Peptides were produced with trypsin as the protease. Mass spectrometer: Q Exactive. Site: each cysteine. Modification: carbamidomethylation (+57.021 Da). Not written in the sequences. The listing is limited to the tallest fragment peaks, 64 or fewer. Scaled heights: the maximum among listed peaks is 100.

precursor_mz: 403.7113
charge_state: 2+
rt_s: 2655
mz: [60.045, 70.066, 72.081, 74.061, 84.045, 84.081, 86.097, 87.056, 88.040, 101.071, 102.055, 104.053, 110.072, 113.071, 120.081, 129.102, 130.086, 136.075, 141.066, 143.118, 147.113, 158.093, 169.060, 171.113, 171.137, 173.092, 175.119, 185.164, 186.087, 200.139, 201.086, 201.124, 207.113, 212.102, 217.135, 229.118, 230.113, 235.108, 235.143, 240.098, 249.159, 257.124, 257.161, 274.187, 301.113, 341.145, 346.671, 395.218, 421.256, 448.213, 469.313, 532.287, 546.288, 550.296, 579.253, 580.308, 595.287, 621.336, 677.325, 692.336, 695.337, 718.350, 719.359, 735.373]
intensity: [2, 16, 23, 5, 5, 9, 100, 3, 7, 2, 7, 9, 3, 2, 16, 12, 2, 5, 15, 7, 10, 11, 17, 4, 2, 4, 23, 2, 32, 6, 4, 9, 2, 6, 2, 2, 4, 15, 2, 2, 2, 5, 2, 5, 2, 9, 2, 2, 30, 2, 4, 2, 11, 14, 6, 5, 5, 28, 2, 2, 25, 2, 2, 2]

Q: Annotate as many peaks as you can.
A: 175.119 = y(1) +R; 274.187 = y(2) +V; 421.256 = y(3) +F; 550.296 = y(4) +E; 621.336 = y(5) +A; 735.373 = y(6) +N; 186.087 = b(2) +AN; 257.124 = b(3) +A; 257.161 = y(2)-NH3; 532.287 = y(4)-H2O; 718.350 = y(6)-NH3; 169.060 = b(2)-NH3; 240.098 = b(3)-NH3; 158.093 = a(2); 72.081 = imm V; 84.045 = imm E-H2O; 87.056 = imm N; 102.055 = imm E; 120.081 = imm F

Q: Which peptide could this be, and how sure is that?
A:
1. ANAEFVR, almost certain

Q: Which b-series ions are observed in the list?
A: b2 and b3.

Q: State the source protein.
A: Acetyl-coa carboxylase (ACC, B5YMF5, Thalassiosira pseudonana), residues 142 to 148.